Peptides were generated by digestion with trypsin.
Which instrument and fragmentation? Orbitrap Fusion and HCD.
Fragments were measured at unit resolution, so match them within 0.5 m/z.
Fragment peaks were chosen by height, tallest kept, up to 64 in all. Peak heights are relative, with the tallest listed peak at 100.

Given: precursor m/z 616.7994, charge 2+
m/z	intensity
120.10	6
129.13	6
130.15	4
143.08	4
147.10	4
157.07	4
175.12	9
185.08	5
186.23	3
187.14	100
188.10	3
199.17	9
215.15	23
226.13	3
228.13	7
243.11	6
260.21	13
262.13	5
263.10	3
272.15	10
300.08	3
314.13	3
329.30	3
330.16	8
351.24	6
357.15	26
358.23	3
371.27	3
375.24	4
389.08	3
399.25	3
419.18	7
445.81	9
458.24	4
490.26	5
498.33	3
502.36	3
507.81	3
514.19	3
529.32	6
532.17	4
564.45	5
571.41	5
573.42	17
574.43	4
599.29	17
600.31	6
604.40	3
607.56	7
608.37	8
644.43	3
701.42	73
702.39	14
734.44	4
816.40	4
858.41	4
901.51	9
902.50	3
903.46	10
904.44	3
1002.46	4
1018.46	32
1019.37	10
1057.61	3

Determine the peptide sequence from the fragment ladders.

A neutral mass of 1231.584 Da follows from the precursor at m/z 616.7994 with charge 2+.

Stepping through the y ions from the C-terminus, beginning from water plus a proton (19.018):
y1 175.12: +156.10 = R
y2 272.15: +97.03 = P
y3 419.18: +147.03 = F
y4 490.26: +71.08 = A
y5 604.40: +114.14 = N
y6 701.42: +97.02 = P
y7 816.40: +114.98 = D
y8 903.46: +87.06 = S
y9 1018.46: +115.00 = D
Delta (MH+ - last y): 214.13 = a gap, perhaps D + V, or L/I + T

In the b series, reading runs from the N-terminus and begins at a proton (1.007):
b2 215.15: +214.14 = a gap, perhaps D + V, or L/I + T
b3 330.16: +115.01 = D
b5 532.17: +202.01 = a gap, perhaps A + M, or D + S, or T + T

What the steps support is [gap 214.14]DSDPNAFPR; they leave the rest open.

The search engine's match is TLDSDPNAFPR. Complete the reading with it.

Gap 214.14 -> TL (214.132)
Its calculated mass is 1231.583 Da, and the precursor gives 1231.584.

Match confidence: 99%
Ion assignments:
* 120.10 = imm(F)
* 157.07 = y1-18
* 175.12 = y1
* 187.14 = a2
* 215.15 = b2
* 272.15 = y2
* 330.16 = b3
* 351.24 = y6^2
* 399.25 = b4-18
* 419.18 = y3
* 490.26 = y4
* 514.19 = b5-18
* 532.17 = b5
* 604.40 = y5
* 701.42 = y6
* 702.39 = y6 M+1
* 816.40 = y7
* 903.46 = y8
* 904.44 = y8 M+1
* 1018.46 = y9
* 1019.37 = y9 M+1